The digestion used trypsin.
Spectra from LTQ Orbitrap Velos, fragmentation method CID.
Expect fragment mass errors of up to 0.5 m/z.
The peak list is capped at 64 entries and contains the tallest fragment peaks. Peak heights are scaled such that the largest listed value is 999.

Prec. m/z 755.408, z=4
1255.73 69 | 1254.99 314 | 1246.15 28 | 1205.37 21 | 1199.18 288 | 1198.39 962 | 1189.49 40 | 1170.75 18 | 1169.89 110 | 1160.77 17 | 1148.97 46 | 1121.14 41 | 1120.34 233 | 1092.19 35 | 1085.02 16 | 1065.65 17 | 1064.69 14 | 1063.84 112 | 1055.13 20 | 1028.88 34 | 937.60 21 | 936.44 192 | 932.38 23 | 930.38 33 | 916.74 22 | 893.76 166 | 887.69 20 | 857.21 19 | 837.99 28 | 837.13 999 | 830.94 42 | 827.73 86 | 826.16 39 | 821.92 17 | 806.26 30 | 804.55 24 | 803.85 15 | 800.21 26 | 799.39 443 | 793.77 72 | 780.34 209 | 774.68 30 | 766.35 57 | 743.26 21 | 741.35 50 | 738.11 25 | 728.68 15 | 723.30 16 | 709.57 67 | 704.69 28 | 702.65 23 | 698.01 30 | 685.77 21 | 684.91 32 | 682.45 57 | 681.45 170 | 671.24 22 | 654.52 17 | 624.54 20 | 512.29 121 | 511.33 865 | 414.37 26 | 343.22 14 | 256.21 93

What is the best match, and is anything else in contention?
- VLQGERPLANDNTELGRFDLVGIPAAPR (confident)

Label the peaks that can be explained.
414.37 (y4); 511.33 (y5); 256.21 (y5²⁺); 681.45 (y7); 684.91 (y13²⁺); 806.26 (y15²⁺); 936.44 (y26³⁺); 1169.89 (b21²⁺); 1198.39 (b22²⁺); 799.39 (b22³⁺); 1254.99 (b23²⁺); 837.13 (b23³⁺); 1063.84 (y20²⁺ or b19²⁺); 1120.34 (y21²⁺ or b20²⁺); 512.29 (y5 M+1); 682.45 (y7 M+1)

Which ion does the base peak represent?
m/z 837.13, ion b23³⁺, the first 23 residues (VLQGERPLANDNTELGRFDLVGI), charge 3+.

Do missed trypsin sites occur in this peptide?
Yes: after R17 (1 in all).

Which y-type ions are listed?
y4, y5, y7, y13, y15 and y26.

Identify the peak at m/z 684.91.
That's y13²⁺ at m/z 684.91, in other words the last 13 residues (GRFDLVGIPAAPR), charge 2+.